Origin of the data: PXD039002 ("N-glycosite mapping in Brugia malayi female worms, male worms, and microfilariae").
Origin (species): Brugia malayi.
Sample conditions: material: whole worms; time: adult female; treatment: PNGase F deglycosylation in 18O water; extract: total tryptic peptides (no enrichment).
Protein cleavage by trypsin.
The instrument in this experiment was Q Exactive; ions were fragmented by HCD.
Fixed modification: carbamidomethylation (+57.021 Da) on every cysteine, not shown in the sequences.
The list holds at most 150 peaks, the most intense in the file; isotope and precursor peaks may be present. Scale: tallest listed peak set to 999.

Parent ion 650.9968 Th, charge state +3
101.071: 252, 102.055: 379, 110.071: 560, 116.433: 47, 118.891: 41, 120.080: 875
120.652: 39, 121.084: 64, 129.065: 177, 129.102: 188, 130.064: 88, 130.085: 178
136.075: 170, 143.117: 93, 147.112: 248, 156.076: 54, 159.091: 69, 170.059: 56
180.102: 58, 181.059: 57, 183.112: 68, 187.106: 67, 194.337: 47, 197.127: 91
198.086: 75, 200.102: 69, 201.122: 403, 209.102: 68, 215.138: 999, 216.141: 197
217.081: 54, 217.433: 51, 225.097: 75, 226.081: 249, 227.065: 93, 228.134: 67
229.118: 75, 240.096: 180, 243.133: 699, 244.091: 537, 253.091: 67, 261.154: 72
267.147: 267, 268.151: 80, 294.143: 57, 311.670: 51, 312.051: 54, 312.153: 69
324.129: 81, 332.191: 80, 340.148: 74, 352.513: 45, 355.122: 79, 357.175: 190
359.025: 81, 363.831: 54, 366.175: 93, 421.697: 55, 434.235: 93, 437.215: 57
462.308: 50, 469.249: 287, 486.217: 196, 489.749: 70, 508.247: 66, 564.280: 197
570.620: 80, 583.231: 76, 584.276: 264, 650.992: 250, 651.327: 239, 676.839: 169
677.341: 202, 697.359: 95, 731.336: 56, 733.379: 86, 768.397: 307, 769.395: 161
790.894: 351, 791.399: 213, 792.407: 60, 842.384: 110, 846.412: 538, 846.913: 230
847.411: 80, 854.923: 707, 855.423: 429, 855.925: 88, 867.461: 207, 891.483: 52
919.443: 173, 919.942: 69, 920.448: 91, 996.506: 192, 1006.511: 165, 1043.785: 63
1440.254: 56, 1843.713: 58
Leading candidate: LEQDINELEVALDHANK
Est. probability: 99%
Calculated mass: 1949.9694 Da; Error: -0.4 ppm; Explained intensity: 70%; Cleavages seen: 15 of 16; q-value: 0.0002; Protein's organism: Brugia malayi
Annotation: 101.071 imm. Q, 102.055 imm. E, 110.071 imm. H, 129.102 y1-H2O+, 130.085 y1-NH3+, 147.112 y1+, 201.122 internal-DI-CO, 209.102 internal-HA, 215.138 a2+, 216.141 a2+ M+1, 225.097 internal-DH-CO, 228.134 internal-IN, 229.118 internal-DI, 243.133 b2+, 244.091 internal-QD, 253.091 internal-DH, 261.154 y2+, 324.129 internal-DHA, 332.191 y3+, 357.175 internal-QDI, 366.175 internal-LDH, 434.235 y8++, 437.215 internal-ALDH, 469.249 y4+, 486.217 b4+, 489.749 y9-H2O++, 584.276 y5+, 650.992 p+++, 651.327 p+++ M+1, 676.839 y12++, 677.341 y12++ M+1, 697.359 y6+, 733.379 y13++, 768.397 y7+, 769.395 y7+ M+1, 790.894 y14++, 791.399 y14++ M+1, 842.384 b7+, 846.412 y15-NH3++, 846.913 y15-NH3++ M+1, 847.411 y15-NH3++ M+2, 854.923 y15++, 855.423 y15++ M+1, 855.925 y15++ M+2, 867.461 y8+, 919.443 y16++, 919.942 y16++ M+1, 920.448 y16++ M+2, 996.506 y9+